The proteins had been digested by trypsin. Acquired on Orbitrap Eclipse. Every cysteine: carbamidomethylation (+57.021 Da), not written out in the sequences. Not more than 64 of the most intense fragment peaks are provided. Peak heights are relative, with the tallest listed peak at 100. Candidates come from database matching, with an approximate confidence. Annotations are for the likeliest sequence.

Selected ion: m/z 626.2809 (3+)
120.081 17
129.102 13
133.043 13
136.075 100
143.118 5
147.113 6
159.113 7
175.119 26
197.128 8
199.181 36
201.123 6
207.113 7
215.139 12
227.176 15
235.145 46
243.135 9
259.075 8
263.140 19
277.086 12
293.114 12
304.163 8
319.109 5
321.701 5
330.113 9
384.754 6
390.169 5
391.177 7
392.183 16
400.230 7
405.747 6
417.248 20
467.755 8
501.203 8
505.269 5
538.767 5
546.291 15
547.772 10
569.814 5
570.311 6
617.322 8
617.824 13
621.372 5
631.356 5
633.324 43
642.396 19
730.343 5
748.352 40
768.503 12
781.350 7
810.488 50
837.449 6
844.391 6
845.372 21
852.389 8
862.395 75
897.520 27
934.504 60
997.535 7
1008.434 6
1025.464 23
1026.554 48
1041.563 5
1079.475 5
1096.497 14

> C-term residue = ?
R, arginine.

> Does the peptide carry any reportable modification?
Yes. The peptide carries the following: oxidation on M6.

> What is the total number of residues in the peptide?
It contains 15 residues.

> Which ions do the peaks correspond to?
  136.075 imm(Y)
  175.119 y1
  215.139 EI-CO internal
  235.145 a2
  243.135 EI internal
  259.075 EM[Oxidation]-H2O internal
  263.140 b2
  277.086 EM[Oxidation] internal
  293.114 YE internal
  304.163 y2
  390.169 IEM[Oxidation] internal
  392.183 b3
  417.248 y3
  505.269 b4
  546.291 y4
  633.324 y5
  730.343 y6-H2O
  748.352 y6
  781.350 b6
  844.391 y7-H2O
  845.372 y7-NH3
  852.389 b7
  862.395 y7
  1008.434 y8-NH3
  1025.464 y8
  1079.475 y9-NH3
  1096.497 y9

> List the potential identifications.
  VYEIEM[Oxidation]AYNDSELER (0.99)

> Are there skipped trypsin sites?
No site was missed.

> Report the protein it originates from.
Protein chup1 (KIW84_022918, A0A9D4YBM3, Pisum sativum), residues 118 to 132.